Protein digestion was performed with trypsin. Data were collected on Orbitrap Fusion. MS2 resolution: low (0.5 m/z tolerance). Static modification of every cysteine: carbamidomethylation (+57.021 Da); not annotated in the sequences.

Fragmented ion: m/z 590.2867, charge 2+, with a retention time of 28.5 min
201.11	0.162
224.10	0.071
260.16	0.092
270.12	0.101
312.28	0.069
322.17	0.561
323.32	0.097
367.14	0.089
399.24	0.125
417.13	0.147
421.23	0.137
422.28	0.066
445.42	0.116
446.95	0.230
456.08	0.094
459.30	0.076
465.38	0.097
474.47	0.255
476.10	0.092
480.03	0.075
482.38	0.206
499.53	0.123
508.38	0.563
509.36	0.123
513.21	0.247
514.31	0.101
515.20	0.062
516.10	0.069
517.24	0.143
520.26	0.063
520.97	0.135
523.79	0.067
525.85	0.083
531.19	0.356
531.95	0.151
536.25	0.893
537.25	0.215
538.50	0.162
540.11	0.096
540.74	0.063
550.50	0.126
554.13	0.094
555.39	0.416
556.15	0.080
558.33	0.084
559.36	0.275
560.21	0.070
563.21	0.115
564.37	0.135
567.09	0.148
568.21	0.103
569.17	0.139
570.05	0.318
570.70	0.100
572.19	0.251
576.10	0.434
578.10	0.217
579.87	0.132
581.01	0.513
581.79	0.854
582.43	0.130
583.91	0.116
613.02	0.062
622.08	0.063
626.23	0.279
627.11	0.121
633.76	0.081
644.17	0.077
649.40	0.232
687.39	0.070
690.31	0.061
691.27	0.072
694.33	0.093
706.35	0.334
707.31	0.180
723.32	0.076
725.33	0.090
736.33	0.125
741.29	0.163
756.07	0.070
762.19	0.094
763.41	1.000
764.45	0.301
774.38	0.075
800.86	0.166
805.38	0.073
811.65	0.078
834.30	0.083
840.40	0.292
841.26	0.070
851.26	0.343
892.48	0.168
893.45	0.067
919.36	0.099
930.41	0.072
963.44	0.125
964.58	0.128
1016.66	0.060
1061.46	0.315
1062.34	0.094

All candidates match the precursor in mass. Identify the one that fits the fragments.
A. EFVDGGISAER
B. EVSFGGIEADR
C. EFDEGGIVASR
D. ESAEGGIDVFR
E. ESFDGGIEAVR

Option D, ESAEGGIDVFR. The b and y ions that match come to 2 for A, 4 for B, 3 for C, 15 for D and 7 for E.

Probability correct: 99%
Peaks accounted for: 260.16 -> a3 | 270.12 -> b3-H2O | 322.17 -> y2 | 417.13 -> b4 | 421.23 -> y3 | 446.95 -> y8(2+) | 456.08 -> b5-H2O | 482.38 -> y9(2+) | 513.21 -> b6-H2O | 514.31 -> b6-H2O 13C | 525.85 -> y10(2+) | 531.19 -> b6 | 536.25 -> y4 | 537.25 -> y4 13C | 581.01 -> precursor-H2O(2+) | 626.23 -> b7-H2O | 627.11 -> b7-H2O 13C | 644.17 -> b7 | 649.40 -> y5 | 706.35 -> y6 | 707.31 -> y6 13C | 741.29 -> b8-H2O | 763.41 -> y7 | 764.45 -> y7 13C | 840.40 -> b9-H2O | 841.26 -> b9-H2O 13C | 892.48 -> y8 | 893.45 -> y8 13C | 963.44 -> y9